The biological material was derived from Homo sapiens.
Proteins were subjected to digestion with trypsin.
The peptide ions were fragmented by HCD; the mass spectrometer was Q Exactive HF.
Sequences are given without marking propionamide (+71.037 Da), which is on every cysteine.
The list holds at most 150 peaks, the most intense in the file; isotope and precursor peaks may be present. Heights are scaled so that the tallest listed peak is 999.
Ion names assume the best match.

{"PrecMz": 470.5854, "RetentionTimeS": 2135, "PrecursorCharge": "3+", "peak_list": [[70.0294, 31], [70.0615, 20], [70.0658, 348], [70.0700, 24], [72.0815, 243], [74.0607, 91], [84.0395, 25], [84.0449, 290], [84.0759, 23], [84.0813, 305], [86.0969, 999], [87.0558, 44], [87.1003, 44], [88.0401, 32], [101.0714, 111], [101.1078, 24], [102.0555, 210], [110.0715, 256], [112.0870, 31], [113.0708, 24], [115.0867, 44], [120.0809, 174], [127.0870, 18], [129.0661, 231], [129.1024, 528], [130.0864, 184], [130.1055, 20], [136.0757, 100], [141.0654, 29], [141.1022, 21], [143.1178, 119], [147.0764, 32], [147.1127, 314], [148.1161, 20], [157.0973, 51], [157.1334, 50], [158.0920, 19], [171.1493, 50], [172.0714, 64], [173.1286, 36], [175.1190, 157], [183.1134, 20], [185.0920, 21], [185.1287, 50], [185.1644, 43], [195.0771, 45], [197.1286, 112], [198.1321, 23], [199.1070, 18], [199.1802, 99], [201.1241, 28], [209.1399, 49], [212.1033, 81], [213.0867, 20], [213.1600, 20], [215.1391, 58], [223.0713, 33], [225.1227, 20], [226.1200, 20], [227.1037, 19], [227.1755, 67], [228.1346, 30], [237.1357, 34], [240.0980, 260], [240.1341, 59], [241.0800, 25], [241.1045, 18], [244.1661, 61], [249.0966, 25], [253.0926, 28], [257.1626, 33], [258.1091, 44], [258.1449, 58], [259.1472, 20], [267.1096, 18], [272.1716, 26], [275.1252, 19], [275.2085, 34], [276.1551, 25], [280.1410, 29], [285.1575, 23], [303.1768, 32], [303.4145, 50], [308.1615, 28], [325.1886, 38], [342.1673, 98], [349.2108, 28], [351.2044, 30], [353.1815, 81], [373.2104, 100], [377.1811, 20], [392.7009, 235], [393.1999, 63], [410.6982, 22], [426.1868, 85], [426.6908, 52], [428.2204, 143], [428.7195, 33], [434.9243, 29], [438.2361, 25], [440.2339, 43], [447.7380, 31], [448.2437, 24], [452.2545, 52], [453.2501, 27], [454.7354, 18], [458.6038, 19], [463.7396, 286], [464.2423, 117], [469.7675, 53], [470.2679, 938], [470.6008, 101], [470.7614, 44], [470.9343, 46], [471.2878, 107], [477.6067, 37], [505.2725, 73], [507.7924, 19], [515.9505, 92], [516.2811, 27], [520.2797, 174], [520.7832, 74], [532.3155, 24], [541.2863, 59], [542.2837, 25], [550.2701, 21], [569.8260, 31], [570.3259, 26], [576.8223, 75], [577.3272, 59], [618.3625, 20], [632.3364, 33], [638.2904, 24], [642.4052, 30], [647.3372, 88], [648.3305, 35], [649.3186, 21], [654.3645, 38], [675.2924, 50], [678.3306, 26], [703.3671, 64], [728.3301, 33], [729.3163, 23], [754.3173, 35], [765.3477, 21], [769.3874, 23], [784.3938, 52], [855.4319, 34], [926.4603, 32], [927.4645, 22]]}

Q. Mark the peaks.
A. 147.1127 is y(1) +K | 74.0607 is y(1)^2 | 275.2085 is y(2) +K | 532.3155 is y(4) +EQ | 647.3372 is y(5) +D | 784.3938 is y(6) +H | 392.7009 is y(6)^2 | 855.4319 is y(7) +A | 428.2204 is y(7)^2 | 926.4603 is y(8) +A | 463.7396 is y(8)^2 | 520.2797 is y(9)^2 +L | 576.8223 is y(10)^2 +L | 258.1091 is b(2) +EQ | 129.1024 is y(1)-18 | 130.0864 is y(1)-17 | 258.1449 is y(4)-17^2 | 454.7354 is y(8)-18^2 | 632.3364 is y(11)-17^2 | 240.0980 is b(2)-18 | 241.0800 is b(2)-17 | 353.1815 is b(3)-18 | 102.0555 is a(1) | 157.1334 is int. LA-28 | 185.1287 is int. LA | 199.1802 is int. LL-28 | 227.1755 is int. LL | 253.0926 is int. HD | 257.1626 is int. QK | 280.1410 is int. AAH | 84.0449 is Imm-E-18 | 84.0813 is Imm-K-17 | 86.0969 is Imm-L/I | 88.0401 is Imm-D | 101.0714 is Imm-Q | 101.1078 is Imm-K | 110.0715 is Imm-H | 87.1003 is Imm-L/I 13C | 130.1055 is y(1)-18 13C | 148.1161 is y(1) 13C | 393.1999 is y(6)^2 13C | 428.7195 is y(7)^2 13C | 464.2423 is y(8)^2 13C | 520.7832 is y(9)^2 13C | 577.3272 is y(10)^2 13C | 927.4645 is y(8) 13C

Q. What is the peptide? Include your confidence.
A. EQLLAAHDEQKK
Conf.: very high, 99%